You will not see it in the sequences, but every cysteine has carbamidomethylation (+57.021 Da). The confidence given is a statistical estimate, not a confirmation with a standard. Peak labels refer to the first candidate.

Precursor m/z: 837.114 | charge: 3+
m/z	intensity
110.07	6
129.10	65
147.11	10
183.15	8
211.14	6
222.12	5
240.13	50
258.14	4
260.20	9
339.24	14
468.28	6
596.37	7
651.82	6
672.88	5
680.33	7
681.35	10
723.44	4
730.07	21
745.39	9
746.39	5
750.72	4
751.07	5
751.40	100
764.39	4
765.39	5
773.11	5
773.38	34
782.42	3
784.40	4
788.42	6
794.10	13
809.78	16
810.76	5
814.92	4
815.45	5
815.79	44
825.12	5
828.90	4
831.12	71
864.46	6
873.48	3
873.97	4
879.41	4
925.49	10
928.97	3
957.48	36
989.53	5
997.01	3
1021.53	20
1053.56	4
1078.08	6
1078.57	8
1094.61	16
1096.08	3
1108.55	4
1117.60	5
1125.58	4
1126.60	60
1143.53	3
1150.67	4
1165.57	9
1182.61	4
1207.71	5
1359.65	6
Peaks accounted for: y1 +K at 147.11; y2 +L at 260.20; y6 at 764.39; y7 +D at 879.41; y9 +TK at 1108.55; y10 +G at 1165.57; y11 2+ +H at 651.82; y12 +G at 1359.65; y12 2+ at 680.33; y14 2+ +AV at 765.39; y15 2+ +V at 814.92; y16 2+ +V at 864.46; y17 2+ +E at 928.97; y18 2+ +G at 957.48; y19 2+ +K at 1021.53; y20 2+ +L at 1078.08; y21 2+ +P at 1126.60; y21 3+ at 751.40; y22 3+ +K at 794.10; b2 +EK at 258.14; b4 +PL at 468.28; b5 +K at 596.37; b11 at 1150.67; b12 +G at 1207.71; b13 2+ +H at 672.88; b17 2+ at 873.48; b21 2+ at 1125.58; y1-H2O at 129.10; y18-CH4SO 2+ at 925.49; y19-CH4SO 2+ at 989.53; y21-CH4SO 2+ at 1094.61; y21-H2O 2+ at 1117.60; b2-H2O at 240.13; prec-CH4SO 3+ at 815.79; prec-H2O 3+ at 831.12; int PL-CO at 183.15; int PL at 211.14; int KPL at 339.24; Imm-H at 110.07
Sequences that fit: {"EKPLKGEVVAVGHGTKDEEM[Oxidation]VLK": "confident"}
Calculated mass: 2508.3258 Da
Bond coverage: 17 of 22
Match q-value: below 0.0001
Neutral mass: 2508.320 Da
Order taken from the database: A10-V11, T15-K16, E18-V21

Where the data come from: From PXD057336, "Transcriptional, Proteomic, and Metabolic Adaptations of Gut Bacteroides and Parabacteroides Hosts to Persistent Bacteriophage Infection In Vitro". Digested with trypsin. Fragment spectra were generated by HCD and measured on Orbitrap Exploris 480.